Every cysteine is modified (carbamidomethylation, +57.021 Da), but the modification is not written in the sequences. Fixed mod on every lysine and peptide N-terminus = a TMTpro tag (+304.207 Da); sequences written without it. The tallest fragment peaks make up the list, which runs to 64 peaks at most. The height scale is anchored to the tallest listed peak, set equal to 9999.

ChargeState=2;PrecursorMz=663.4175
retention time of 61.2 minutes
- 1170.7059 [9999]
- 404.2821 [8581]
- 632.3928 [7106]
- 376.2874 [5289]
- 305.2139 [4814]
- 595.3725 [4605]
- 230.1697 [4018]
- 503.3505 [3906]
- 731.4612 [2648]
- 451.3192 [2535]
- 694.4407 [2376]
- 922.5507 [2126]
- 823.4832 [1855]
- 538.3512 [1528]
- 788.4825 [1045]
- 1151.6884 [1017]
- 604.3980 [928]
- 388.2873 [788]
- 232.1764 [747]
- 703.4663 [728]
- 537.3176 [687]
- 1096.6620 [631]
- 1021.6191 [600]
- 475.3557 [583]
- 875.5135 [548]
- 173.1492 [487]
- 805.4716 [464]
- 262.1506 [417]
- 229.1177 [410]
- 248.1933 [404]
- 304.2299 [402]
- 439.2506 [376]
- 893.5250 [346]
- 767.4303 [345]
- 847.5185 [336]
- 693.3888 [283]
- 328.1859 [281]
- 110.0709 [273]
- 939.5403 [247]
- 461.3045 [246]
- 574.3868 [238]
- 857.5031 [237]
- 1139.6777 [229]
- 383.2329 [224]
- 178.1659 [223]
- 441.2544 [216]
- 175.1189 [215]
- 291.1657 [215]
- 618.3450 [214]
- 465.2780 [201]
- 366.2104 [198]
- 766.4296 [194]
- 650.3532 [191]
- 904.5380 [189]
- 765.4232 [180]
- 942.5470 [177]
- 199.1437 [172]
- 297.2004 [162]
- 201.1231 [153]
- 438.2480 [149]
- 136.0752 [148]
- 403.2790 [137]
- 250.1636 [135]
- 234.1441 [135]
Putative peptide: VVEVGSK
Conf.: very strong
PTMs: only the fixed ones
Theoretical neutral mass: 1324.8211 Da
Matched intensity: 67%
Bonds covered: 6 of 6
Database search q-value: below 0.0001
Protein: Pyruvate kinase PKM (Pkm, P52480)
Species: Mus musculus
Fragment annotation: y1 = 451.3192, y2 = 538.3512, y3 = 595.3725, y4 = 694.4407, y5 = 823.4832, y6 = 922.5507, b1 = 404.2821, b2 = 503.3505, b3 = 632.3928, b4 = 731.4612, b5 = 788.4825, b6 = 875.5135, y5-H2O = 805.4716, y6-H2O = 904.5380, b6-H2O = 857.5031, a1 = 376.2874, a2 = 475.3557, a3 = 604.3980, a4 = 703.4663, a6 = 847.5185, int. VE-CO = 201.1231, int. VE = 229.1177, int. VEV = 328.1859, tag ion = 305.2139

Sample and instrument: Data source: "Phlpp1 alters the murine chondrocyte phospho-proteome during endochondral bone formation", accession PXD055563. Sample organism: Mus musculus. Recorded for this sample: material: chondrocytes; extract: total protein (unenriched); fraction: 09. Digestion enzyme: trypsin. Acquired on Orbitrap Fusion Lumos.